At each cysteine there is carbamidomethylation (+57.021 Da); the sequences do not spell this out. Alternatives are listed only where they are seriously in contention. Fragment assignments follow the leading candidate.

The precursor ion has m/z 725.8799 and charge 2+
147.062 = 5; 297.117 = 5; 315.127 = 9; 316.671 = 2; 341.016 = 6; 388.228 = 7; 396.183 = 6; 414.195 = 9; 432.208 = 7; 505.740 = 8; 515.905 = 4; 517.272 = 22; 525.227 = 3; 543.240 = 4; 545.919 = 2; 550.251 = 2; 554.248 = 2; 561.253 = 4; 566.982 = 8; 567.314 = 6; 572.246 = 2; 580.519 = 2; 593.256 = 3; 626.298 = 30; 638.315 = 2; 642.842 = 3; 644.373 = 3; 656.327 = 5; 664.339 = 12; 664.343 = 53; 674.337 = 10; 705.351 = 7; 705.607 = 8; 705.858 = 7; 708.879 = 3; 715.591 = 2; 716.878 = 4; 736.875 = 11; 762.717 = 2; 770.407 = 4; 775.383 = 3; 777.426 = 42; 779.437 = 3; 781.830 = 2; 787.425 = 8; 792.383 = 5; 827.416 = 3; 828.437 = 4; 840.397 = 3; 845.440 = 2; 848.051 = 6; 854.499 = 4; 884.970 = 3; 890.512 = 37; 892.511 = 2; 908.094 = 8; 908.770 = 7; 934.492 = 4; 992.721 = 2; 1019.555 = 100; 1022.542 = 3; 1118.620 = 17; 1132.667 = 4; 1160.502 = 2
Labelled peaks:
m/z 388.228: y3
m/z 517.272: y4
m/z 664.343: y5
m/z 777.426: y6
m/z 890.512: y7
m/z 1019.555: y8
m/z 1118.620: y9
m/z 432.208: b5
m/z 561.253: b6
m/z 674.337: b7
m/z 787.425: b8
m/z 934.492: b9
m/z 315.127: b4-H2O
m/z 414.195: b5-H2O
m/z 543.240: b6-H2O
m/z 656.327: b7-H2O
m/z 716.878: parent-H2O(2+)
Proposed sequence: GSSTVELIFENVR
Confidence: confident, 99%
Runners-up: none found
Modifications: none; Calculated mass: 1449.7464 Da; Precursor mass error: -0.8 ppm; Explained intensity: 60%; Cleavages seen: 7 of 12; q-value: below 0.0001; Order not fixed by the main ion series: G1-T4, N11-R13

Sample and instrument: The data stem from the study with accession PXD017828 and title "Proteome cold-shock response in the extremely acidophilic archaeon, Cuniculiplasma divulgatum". The biological material was derived from Cuniculiplasma divulgatum. Sample conditions: strain: S5 (JCM 30642T); material: cells; medium: modified DSMZ medium 88. For digestion, trypsin was used.